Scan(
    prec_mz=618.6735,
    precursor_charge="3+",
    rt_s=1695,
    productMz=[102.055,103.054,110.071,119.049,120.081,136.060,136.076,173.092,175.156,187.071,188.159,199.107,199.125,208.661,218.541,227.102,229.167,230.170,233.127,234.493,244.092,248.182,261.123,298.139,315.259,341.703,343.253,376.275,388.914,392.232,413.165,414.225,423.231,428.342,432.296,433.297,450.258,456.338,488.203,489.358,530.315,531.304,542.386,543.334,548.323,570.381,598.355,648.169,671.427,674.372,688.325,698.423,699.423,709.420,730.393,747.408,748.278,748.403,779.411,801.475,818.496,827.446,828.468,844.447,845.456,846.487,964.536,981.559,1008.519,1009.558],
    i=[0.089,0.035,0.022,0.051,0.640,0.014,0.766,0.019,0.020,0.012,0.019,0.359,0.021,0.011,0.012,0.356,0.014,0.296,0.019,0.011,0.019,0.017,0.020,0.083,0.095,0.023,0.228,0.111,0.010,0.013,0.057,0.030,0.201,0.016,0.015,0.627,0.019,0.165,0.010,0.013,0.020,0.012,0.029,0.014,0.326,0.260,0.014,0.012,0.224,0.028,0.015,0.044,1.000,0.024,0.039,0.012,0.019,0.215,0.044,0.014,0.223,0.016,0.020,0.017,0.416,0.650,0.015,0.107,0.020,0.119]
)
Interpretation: (+229.16)-IINEFYPEADGK(+229.16)
Match confidence: firm
Elemental formula: C80[13C]8H134N16[15N]2O25
Theoretical neutral mass: 1852.9977 Da
Mass error: +0.5 ppm
Intensity explained: 92%
Bonds covered: 10 of 11
Taxon: Gallus gallus
Precursor neutral mass: 1852.999 Da
What each peak is: {"b_4": 699.423, "imm. Y": 136.076, "b_5": 846.487, "imm. F": 120.081, "y_2": 433.297, "y_6": 845.456, "PE-CO internal": 199.107, "PE internal": 227.102, "y_3": 548.323, "tag ion": 230.170, "b_3": 570.381, "b_1": 343.253, "a_4": 671.427, "a_5": 818.496, "y_5": 748.403, "y_6²⁺": 423.231, "b_2": 456.338, "b_6": 1009.558, "y_1": 376.275, "a_6": 981.559, "a_1": 315.259, "imm. E": 102.055, "PEA internal": 298.139, "PEAD internal": 413.165, "y_5-H2O": 730.393, "y_6-H2O²⁺": 414.225, "a_3": 542.386, "YP internal": 261.123, "y_3-H2O": 530.315, "y_7": 1008.519, "NE internal": 244.092, "YP-CO internal": 233.127, "a_2": 428.342, "y_6-H2O": 827.446, "AD internal": 187.071}

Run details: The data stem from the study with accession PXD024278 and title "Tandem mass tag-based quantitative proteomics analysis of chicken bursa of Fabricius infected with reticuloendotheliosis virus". This sample is of Gallus gallus origin. Recorded for this sample: strain: specific-pathogen-free chicken; material: bursa of Fabricius; fraction: 8. For digestion, trypsin was used. The mass spectrometer used was Q Exactive Plus, with HCD as the fragmentation method.